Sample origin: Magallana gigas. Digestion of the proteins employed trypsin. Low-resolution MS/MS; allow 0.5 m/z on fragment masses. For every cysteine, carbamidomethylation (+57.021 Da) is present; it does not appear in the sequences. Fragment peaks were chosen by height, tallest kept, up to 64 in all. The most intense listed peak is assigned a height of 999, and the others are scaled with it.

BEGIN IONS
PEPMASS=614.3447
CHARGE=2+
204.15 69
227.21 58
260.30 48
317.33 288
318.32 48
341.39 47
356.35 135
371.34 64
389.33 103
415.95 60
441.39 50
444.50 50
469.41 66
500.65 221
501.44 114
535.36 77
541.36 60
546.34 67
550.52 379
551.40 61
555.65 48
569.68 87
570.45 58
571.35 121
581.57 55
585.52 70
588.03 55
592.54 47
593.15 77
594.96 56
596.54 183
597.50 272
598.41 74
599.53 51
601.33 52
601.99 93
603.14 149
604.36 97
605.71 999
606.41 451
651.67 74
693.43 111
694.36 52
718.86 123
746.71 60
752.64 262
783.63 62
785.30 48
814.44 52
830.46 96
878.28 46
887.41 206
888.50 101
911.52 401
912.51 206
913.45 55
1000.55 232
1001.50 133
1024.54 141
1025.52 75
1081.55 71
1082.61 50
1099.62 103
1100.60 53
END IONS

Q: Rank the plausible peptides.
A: KVLGHFNDIGK, 0.99

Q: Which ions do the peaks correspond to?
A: {"204.15": "y2", "317.33": "y3", "341.39": "b3", "535.36": "b5", "546.34": "y5", "550.52": "y10++", "605.71": "p-H2O++", "693.43": "y6", "694.36": "y6 iso1", "830.46": "y7", "887.41": "y8", "888.50": "y8 iso1", "911.52": "b8", "912.51": "b8 iso1", "1000.55": "y9", "1001.50": "y9 iso1", "1024.54": "b9", "1025.52": "b9 iso1", "1099.62": "y10", "1100.60": "y10 iso1"}